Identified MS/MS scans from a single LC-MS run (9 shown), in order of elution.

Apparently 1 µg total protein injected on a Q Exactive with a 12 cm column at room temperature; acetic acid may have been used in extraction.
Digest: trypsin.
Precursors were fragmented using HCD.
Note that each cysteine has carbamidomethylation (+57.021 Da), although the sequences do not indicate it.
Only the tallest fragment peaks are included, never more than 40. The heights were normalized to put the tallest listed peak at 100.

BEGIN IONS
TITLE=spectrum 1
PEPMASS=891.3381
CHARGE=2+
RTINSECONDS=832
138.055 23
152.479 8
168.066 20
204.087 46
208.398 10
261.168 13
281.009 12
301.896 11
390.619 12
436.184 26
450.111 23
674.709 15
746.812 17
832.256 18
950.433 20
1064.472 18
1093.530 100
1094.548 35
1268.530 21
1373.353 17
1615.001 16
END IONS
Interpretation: CECMHNTEGLNCEK
Estimated confidence: good, 90%
Ion assignments: 436.184 is y3; 450.111 is b3; 746.812 is y12 2+; 832.256 is b6; 950.433 is y8; 1064.472 is y9

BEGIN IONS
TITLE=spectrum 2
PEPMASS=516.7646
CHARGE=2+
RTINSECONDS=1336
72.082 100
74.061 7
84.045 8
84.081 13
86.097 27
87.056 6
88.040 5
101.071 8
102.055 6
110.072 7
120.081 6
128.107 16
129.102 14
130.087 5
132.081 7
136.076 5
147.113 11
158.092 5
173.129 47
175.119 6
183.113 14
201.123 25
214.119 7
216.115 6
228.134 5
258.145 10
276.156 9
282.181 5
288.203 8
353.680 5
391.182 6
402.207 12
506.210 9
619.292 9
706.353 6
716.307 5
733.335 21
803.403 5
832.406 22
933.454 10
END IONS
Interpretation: VTVNLDDEK
Estimated confidence: firm, 99%
Ion assignments: 72.082 is immonium V; 74.061 is immonium T; 84.045 is immonium E-H2O; 84.081 is immonium K-NH3; 86.097 is immonium L/I; 87.056 is immonium N; 88.040 is immonium D; 102.055 is immonium E; 129.102 is y1-H2O; 130.087 is y1-NH3; 147.113 is y1; 173.129 is a2; 183.113 is b2-H2O; 201.123 is b2; 214.119 is internal VN; 228.134 is internal NL; 258.145 is y2-H2O; 276.156 is y2; 282.181 is b3-H2O; 391.182 is y3; 506.210 is y4; 619.292 is y5; 716.307 is y6-NH3; 733.335 is y6; 832.406 is y7; 933.454 is y8

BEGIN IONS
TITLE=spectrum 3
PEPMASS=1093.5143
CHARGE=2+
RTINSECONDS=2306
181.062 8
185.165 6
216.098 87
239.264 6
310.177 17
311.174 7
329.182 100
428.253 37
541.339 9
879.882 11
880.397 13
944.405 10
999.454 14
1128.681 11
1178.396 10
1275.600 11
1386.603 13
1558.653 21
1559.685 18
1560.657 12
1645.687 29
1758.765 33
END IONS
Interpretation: SQLVLSGDYSHCSSQNLYK
Estimated confidence: good, 90%
Ion assignments: 216.098 is b2; 310.177 is y2; 311.174 is b3-H2O; 329.182 is b3; 428.253 is b4; 541.339 is b5; 879.882 is y15 2+; 999.454 is y8; 1386.603 is y11; 1558.653 is y13; 1645.687 is y14; 1758.765 is y15

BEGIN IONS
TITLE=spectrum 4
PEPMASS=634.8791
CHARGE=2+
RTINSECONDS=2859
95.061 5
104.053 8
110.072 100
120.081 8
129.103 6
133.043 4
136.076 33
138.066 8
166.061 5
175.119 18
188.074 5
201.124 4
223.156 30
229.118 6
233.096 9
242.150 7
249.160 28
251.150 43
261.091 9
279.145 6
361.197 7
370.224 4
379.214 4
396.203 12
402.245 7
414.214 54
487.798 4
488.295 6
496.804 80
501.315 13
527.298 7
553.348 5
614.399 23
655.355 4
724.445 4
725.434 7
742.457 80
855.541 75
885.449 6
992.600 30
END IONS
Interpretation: YIHLQLVNIR
Estimated confidence: firm, 99%
Ion assignments: 110.072 is immonium H; 136.076 is immonium Y; 175.119 is y1; 223.156 is internal IH-CO; 242.150 is internal LQ; 249.160 is a2; 251.150 is internal IH; 396.203 is b3-H2O; 402.245 is y3; 414.214 is b3; 488.295 is y8-NH3 2+; 496.804 is y8 2+; 501.315 is y4; 527.298 is b4; 553.348 is y9 2+; 614.399 is y5; 655.355 is b5; 725.434 is y6-NH3; 742.457 is y6; 855.541 is y7; 992.600 is y8

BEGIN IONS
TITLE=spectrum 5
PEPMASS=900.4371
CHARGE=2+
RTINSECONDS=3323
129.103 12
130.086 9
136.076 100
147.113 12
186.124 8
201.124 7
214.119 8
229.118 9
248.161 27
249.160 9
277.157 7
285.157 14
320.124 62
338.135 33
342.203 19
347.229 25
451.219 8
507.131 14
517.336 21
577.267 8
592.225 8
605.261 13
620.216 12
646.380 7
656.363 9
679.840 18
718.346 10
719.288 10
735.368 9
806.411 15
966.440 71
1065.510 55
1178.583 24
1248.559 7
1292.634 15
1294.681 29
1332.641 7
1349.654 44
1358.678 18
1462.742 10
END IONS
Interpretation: SSYLGNLVCCEGIVTK
Estimated confidence: firm, 99%
Ion assignments: 129.103 is y1-H2O; 130.086 is y1-NH3; 136.076 is immonium Y; 147.113 is y1; 201.124 is internal VT; 248.161 is y2; 249.160 is internal YL-CO; 277.157 is internal YL; 285.157 is internal LGN; 320.124 is b3-H2O; 338.135 is b3; 347.229 is y3; 451.219 is b4; 507.131 is internal CCEG; 517.336 is y5; 605.261 is b6-NH3; 646.380 is y6; 718.346 is b7-NH3; 735.368 is b7; 806.411 is y7; 966.440 is y8; 1065.510 is y9; 1178.583 is y10; 1292.634 is y11; 1332.641 is y12-NH3; 1349.654 is y12; 1462.742 is y13

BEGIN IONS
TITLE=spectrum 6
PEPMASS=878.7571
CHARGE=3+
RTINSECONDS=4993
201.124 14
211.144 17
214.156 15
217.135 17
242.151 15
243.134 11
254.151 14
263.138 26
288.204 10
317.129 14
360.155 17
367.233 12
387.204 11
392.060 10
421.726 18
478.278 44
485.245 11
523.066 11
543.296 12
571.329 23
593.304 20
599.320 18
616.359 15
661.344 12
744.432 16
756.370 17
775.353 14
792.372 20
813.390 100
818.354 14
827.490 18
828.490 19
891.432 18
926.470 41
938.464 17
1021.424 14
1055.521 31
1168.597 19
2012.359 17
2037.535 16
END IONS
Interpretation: MNAYAQIVPFDSELEIGYDGVFR
Estimated confidence: good, 90%
Ion assignments: 214.156 is internal QI-CO; 242.151 is internal QI; 243.134 is internal EL; 317.129 is b3; 360.155 is internal PFD; 478.278 is y4; 593.304 is y5; 756.370 is y6; 775.353 is b7-NH3; 792.372 is b7; 813.390 is y7; 891.432 is b8; 926.470 is y8; 1055.521 is y9; 1168.597 is y10

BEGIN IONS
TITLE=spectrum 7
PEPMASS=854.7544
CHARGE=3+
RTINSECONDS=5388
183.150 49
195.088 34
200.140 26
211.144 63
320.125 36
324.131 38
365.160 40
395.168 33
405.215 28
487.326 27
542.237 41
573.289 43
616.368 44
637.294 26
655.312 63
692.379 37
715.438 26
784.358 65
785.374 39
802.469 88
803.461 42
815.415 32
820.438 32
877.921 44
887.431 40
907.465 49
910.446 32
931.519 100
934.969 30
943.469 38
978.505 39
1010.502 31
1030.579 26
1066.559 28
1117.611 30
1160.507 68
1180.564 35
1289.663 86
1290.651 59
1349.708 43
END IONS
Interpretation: GHEAFLEFDNLGDSVESVENLLK
Estimated confidence: firm, 99%
Ion assignments: 195.088 is b2; 324.131 is b3; 395.168 is b4; 487.326 is y4; 542.237 is b5; 616.368 is y5; 637.294 is b11 2+; 715.438 is y6; 784.358 is b7; 802.469 is y7; 931.519 is y8; 1030.579 is y9; 1117.611 is y10; 1160.507 is b10; 1289.663 is y12

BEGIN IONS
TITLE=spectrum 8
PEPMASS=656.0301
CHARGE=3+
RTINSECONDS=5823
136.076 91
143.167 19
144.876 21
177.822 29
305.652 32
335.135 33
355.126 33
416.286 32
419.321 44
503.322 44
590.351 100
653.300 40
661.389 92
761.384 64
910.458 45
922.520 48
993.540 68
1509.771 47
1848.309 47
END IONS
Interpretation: YGNVIDVVIANFASSGLVK
Estimated confidence: good, 90%
Ion assignments: 136.076 is immonium Y; 335.135 is b3; 416.286 is y4; 503.322 is y5; 590.351 is y6; 661.389 is y7; 761.384 is b7; 993.540 is y10

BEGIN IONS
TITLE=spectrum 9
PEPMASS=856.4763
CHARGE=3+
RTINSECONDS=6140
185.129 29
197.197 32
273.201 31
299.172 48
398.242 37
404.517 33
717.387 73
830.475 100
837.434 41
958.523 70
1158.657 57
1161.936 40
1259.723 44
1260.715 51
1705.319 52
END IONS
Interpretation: ALNVLDNVLDQLTSIQINSLVER
Estimated confidence: good, 90%
Ion assignments: 185.129 is b2; 299.172 is b3; 398.242 is b4; 717.387 is y6; 830.475 is y7; 958.523 is y8; 1158.657 is y10